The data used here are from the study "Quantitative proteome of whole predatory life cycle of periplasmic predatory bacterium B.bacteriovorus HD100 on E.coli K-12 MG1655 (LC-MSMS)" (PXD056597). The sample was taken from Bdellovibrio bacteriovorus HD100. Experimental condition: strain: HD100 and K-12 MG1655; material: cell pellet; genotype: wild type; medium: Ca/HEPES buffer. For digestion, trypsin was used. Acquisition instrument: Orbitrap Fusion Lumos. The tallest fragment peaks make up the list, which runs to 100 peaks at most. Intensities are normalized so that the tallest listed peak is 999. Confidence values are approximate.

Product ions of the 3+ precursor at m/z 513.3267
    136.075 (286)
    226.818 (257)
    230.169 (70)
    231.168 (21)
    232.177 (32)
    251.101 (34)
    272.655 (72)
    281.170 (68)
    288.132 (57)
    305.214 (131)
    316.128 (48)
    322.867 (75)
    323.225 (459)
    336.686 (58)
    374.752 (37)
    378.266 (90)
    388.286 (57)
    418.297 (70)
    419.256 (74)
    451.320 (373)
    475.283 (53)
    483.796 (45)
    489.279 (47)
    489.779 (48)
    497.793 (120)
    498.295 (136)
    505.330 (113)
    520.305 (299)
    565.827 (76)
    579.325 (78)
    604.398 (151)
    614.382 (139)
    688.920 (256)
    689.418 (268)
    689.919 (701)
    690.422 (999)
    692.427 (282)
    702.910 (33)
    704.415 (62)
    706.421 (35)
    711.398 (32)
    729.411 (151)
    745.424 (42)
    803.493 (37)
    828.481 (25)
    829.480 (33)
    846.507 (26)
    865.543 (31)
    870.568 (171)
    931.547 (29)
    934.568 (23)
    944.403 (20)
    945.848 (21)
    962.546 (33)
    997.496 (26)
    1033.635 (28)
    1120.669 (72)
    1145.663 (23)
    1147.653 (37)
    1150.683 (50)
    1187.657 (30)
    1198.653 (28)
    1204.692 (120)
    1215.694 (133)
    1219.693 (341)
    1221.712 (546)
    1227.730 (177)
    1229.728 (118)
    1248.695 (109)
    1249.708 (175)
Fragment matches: 604.398 is b3; 305.214 is cleaved tag; 505.330 is b2; 1120.669 is y7; 418.297 is b1; 803.493 is b5; 931.547 is b6; 1033.635 is y6; 846.507 is y4-NH3; 934.568 is y5
First choice: [+304.2071]-LSVAQQK[+304.2071]R, 90%
Calculated mass: 1536.9597 Da | Cleavages seen: 5 of 7 | Organism: Bdellovibrio bacteriovorus | Observed mass: 1536.958 Da